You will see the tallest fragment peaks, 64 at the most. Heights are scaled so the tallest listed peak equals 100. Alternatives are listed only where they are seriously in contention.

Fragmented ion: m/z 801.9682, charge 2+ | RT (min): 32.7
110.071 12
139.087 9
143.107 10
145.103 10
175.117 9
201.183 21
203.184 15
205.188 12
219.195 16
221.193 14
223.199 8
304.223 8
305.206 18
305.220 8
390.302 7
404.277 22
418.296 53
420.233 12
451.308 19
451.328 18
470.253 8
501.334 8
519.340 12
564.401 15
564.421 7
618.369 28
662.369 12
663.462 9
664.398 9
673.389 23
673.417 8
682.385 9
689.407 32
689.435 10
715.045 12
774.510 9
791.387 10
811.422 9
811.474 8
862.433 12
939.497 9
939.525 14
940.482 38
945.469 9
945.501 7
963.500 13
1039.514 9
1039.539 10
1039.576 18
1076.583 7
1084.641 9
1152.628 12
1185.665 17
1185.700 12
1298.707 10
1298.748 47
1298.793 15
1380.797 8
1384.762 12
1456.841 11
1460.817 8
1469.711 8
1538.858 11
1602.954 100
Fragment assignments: 451.308: y_1; 564.401: y_2; 663.462: y_3; 1185.665: y_7; 418.296: b_1; 519.340: b_2; 940.482: b_5; 1039.576: b_6; 1152.628: b_7; 774.510: y_4-H2O; 501.334: b_2-H2O; 664.398: b_3-H2O; 390.302: a_1; 1602.954: p
Sequence: [iTRAQ8plex]-LTYEEVLK[iTRAQ8plex] - high
Modifications: an iTRAQ 8-plex tag on the N-terminus and an iTRAQ 8-plex tag on K8 | Elemental formula: C60[13C]14H123N15[15N]2O21 | Theoretical neutral mass: 1601.9490 Da | Mass error: -16.9 ppm | Bond coverage: 5 of 7 | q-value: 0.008 | Taxon: Felis catus | Precursor neutral mass: 1601.922 Da

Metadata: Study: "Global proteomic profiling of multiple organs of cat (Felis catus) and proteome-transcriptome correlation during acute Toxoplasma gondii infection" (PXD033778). In terms of species, the sample is from Felis catus. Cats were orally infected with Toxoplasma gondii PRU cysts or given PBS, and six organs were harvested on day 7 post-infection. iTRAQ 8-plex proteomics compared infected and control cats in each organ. Sample details: time: 7 days post-infection. The proteins underwent trypsin digestion. Instrument of acquisition: TripleTOF 5600.